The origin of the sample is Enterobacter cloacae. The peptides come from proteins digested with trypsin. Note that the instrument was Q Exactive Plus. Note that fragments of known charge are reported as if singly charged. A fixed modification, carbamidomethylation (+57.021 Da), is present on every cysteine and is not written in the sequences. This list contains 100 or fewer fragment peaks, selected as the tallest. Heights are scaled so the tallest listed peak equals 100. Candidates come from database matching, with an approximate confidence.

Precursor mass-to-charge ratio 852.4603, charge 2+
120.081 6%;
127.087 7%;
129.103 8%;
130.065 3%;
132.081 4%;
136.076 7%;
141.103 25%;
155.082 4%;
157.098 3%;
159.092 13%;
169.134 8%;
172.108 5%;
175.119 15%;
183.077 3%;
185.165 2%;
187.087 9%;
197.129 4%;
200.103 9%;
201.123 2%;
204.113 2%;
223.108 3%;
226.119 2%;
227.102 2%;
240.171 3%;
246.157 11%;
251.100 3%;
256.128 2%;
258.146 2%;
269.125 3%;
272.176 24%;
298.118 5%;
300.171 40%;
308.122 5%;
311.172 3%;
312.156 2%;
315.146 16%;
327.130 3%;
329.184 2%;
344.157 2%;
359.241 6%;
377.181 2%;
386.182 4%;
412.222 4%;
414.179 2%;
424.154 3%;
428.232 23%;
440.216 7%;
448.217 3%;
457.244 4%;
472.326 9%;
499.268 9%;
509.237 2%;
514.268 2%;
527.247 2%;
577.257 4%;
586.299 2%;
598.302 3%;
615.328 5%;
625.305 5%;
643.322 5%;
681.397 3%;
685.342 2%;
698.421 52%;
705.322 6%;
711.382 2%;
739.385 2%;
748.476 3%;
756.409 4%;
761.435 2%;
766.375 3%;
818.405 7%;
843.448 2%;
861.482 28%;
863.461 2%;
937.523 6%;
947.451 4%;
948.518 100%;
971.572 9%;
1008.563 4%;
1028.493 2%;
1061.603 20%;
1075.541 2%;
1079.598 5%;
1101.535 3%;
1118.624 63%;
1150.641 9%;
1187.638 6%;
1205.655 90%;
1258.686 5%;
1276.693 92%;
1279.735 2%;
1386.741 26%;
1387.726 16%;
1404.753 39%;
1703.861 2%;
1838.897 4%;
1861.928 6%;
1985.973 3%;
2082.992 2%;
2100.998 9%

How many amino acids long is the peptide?
Peptide length = 15 residues.

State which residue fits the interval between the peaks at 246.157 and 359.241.
The two peaks differ by 113.084; this matches leucine or isoleucine (L/I), residue mass 113.084.

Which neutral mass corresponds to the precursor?
1702.906 Da; that is (m/z − 1.00728) times 2.

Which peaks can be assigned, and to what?
175.12 = y1+ | 246.16 = y2+ | 359.24 = y3+ | 472.33 = y4+ | 698.42 = y6+ | 861.48 = y7+ | 948.52 = y8+ | 1061.60 = y9+ | 1118.62 = y10+ | 1205.66 = y11+ | 1276.69 = y12+ | 1404.75 = y13+ | 300.17 = b2+ | 428.23 = b3+ | 499.27 = b4+ | 586.30 = b5+ | 643.32 = b6+ | 756.41 = b7+ | 681.40 = y6-NH3+ | 1187.64 = y11-H2O+ | 1258.69 = y12-H2O+ | 1386.74 = y13-H2O+ | 1387.73 = y13-NH3+ | 625.31 = b6-H2O+ | 739.39 = b7-NH3+ | 272.18 = a2+ | 615.33 = a6+ | 172.11 = internal QA-CO | 200.10 = internal QA | 201.12 = internal IS | 227.10 = internal PE | 258.15 = internal SGI | 315.15 = internal WQ | 329.18 = internal ASGI | 344.16 = internal QASG | 386.18 = internal WQA | 136.08 = Imm-Y | 159.09 = Imm-W

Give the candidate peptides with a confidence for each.
LWQASGISYPELIAR
Confidence in the match: 0.99